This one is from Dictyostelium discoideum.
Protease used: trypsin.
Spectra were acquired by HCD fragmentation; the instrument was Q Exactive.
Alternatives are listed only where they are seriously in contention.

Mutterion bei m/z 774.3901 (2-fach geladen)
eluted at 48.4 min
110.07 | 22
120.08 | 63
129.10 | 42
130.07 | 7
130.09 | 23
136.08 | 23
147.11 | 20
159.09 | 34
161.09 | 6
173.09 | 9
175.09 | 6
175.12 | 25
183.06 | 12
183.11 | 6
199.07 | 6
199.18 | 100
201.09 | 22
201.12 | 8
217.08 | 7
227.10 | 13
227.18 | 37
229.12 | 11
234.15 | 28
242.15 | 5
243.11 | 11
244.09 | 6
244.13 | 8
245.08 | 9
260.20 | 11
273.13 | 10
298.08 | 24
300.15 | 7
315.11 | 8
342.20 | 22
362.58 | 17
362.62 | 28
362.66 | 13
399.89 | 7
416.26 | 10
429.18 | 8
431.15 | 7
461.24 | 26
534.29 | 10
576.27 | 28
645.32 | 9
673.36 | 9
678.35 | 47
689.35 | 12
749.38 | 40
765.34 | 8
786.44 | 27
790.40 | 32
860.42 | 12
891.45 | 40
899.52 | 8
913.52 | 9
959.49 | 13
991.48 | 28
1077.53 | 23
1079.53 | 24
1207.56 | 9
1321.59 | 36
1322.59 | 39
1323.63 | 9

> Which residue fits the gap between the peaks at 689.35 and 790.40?
Gap: 101.05 | Match: threonine (T) | Residue mass: 101.05

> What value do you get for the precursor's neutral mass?
Subtract 1.00728 from the m/z and multiply the result by 2: 1546.766 Da.

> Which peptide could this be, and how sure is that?
IIDEWTTLDNEAK
Est. probability: 99%
Also possible: none

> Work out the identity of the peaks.
ion	m/z
y1	147.11
y4	461.24
y5	576.27
y6	689.35
y7	790.40
y8	891.45
y9	1077.53
y11	1321.59
b2	227.18
b3	342.20
y1-H2O	129.10
y1-NH3	130.09
y2-NH3	201.12
a2	199.18
internal-DEW	431.15
immonium W	159.09
y11 iso1	1322.59

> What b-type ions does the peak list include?
b2 and b3.

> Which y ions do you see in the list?
y1, y4, y5, y6, y7, y8, y9 and y11.